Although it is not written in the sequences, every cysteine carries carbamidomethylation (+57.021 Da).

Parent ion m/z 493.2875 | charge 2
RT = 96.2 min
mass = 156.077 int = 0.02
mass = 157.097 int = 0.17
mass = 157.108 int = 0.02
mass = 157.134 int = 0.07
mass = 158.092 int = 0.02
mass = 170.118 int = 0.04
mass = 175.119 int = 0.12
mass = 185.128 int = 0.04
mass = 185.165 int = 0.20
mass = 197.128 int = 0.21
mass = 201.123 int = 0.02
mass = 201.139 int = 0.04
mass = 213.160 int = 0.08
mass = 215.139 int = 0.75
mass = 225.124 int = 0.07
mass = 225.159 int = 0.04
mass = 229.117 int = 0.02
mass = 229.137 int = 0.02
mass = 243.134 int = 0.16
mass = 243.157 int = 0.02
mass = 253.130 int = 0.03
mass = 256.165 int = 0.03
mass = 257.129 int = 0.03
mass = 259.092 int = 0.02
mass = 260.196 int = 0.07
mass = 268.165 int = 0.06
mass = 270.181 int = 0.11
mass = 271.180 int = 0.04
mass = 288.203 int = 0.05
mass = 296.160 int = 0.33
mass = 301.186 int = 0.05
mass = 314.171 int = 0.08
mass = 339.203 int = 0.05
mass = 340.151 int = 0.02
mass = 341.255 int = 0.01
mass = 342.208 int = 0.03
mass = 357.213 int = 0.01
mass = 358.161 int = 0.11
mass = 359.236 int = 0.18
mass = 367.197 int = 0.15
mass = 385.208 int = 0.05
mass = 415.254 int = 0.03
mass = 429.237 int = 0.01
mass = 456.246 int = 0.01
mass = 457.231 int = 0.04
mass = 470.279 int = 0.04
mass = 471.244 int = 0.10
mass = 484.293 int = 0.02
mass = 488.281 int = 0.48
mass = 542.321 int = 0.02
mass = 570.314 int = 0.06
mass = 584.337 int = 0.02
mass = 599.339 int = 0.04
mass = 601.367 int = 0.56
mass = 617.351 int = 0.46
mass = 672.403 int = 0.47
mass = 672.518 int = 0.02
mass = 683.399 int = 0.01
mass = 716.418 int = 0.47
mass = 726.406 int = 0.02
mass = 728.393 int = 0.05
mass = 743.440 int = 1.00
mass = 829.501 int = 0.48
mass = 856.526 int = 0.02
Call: EIAALEALR
P(correct): 99%
PTMs: none | Calculated mass: 984.5604 Da | Share of listed intensity explained: 59% | Bonds covered: 8 of 8 | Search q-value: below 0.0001 | Source protein: Putative prefoldin subunit alpha (aq_759, O66961) | Organism: Aquifex aeolicus | Precursor neutral mass: 984.560 Da
Fragment ions:
- y1, 175.119
- y2, 288.203
- y3, 359.236
- y4, 488.281
- y5, 601.367
- y5++, 301.186
- y6, 672.403
- y7, 743.440
- y8, 856.526
- b2, 243.134
- b3, 314.171
- b4, 385.208
- y1-H2O, 157.108
- y1-NH3, 158.092
- y2-NH3, 271.180
- y5-NH3, 584.337
- b2-H2O, 225.124
- b3-H2O, 296.160
- b4-H2O, 367.197
- a2, 215.139
- a4, 357.213
- int IA-CO, 157.134
- int IA, 185.128
- int IAA, 256.165
Probably mixed in: GVLVEEVLK (2+), giving b2 157.097, y2 260.196, b3 270.181, y5 617.351, y6 716.418, b7 726.406, y7 829.501

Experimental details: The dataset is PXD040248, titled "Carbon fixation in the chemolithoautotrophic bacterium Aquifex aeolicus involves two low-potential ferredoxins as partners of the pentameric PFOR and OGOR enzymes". Organism(s): Aquifex aeolicus. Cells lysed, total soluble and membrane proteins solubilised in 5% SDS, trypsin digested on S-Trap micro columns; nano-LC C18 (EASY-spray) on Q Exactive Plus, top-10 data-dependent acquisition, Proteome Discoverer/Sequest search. The enzyme used for digestion was trypsin. Precursors were fragmented using HCD.